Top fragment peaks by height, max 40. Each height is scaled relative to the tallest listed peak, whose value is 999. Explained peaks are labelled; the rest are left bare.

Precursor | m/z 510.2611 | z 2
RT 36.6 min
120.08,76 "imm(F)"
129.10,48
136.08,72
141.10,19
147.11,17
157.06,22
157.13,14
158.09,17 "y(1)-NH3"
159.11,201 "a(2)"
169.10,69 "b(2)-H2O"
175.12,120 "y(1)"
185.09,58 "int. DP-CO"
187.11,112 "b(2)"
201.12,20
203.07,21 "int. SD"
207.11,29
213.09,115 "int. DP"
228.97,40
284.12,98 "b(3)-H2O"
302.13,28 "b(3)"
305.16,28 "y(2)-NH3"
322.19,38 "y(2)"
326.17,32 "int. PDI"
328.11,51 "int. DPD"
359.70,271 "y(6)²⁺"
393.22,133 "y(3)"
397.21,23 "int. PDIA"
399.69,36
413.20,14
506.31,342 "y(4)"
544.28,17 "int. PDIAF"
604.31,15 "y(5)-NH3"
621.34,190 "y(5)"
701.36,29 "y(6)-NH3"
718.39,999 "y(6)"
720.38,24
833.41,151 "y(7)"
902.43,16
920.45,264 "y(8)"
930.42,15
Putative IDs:
* VSDPDIAFR (prob. 99%)
Molecular formula: C45H70N12O15; Monoisotopic mass: 1018.5084 Da; Cleavages seen: 8 of 8; Neutral mass: 1018.508 Da; Order taken from the database: none

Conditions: Experimental condition: organism: Metallosphaera javensis; material: whole cells; treatment: none (host monoculture). The proteins had been digested by trypsin. Instrument and fragmentation method: Orbitrap Exploris 480, HCD.